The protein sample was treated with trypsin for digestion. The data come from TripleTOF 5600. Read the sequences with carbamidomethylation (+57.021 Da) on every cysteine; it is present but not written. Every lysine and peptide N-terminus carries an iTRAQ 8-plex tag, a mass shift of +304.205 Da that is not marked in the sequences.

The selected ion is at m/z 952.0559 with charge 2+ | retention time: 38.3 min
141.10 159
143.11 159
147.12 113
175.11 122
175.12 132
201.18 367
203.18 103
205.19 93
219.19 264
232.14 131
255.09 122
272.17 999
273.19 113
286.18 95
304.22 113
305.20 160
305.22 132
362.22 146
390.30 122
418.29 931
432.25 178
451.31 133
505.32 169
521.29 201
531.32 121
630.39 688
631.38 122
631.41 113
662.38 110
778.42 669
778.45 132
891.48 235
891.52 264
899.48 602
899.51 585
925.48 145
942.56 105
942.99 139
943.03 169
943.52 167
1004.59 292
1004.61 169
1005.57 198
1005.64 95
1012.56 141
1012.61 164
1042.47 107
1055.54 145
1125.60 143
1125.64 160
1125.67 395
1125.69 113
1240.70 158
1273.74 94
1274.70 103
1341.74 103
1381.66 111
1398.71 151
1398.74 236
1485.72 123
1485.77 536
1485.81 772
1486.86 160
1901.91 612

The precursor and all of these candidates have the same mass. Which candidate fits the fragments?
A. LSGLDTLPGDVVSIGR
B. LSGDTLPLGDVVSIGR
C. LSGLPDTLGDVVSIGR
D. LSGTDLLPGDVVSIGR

LSGTDLLPGDVVSIGR (D).

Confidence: very high
Peak assignments:
y1	175.11
y2	232.14
a1	390.30
b1	418.29
y4	432.25
b2	505.32
y5	531.32
y6	630.39
b5	778.42
b6	891.52
y9	899.48
precursor-H2O(2+)	943.03
precursor-NH3(2+)	943.52
b7	1004.59
y10	1012.56
y11	1125.67
y12	1240.70
y13	1341.74
y14	1398.74
y15	1485.81